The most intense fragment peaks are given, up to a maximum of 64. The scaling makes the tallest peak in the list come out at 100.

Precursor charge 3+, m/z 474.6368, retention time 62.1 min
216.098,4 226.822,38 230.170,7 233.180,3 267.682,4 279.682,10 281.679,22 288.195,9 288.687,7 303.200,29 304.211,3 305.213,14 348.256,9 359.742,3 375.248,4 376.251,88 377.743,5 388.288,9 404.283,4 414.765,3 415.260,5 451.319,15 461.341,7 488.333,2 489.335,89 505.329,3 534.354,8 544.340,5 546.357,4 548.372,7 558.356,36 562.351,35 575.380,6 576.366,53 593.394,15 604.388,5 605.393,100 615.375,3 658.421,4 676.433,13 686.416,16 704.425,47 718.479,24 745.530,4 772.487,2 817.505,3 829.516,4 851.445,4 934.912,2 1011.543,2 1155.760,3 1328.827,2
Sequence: [TMTpro]-ALSQLAT[Dehydrated]K[TMTpro], 90%
Modifications: a TMTpro tag on the N-terminus, dehydration on T7 and a TMTpro tag on K8; Mass error: -0.9 ppm; Explained intensity: 72%; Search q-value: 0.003; Protein match: Malate dehydrogenase (mdh, P61973); Organism: Bdellovibrio bacteriovorus
Fragment matches: 451.319: y1, 534.354: y2, 267.682: y2²⁺, 605.393: y3, 303.200: y3²⁺, 718.479: y4, 359.742: y4²⁺, 376.251: b1, 489.335: b2, 576.366: b3, 704.425: b4, 817.505: b5, 829.516: y5-NH3, 414.765: y5-H2O²⁺, 415.260: y5-NH3²⁺, 558.356: b3-H2O, 686.416: b4-H2O, 348.256: a1, 461.341: a2, 548.372: a3, 676.433: a4, 216.098: int SQ, 305.213: cleaved tag

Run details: The digestion used trypsin. Instrument used: Orbitrap Fusion Lumos.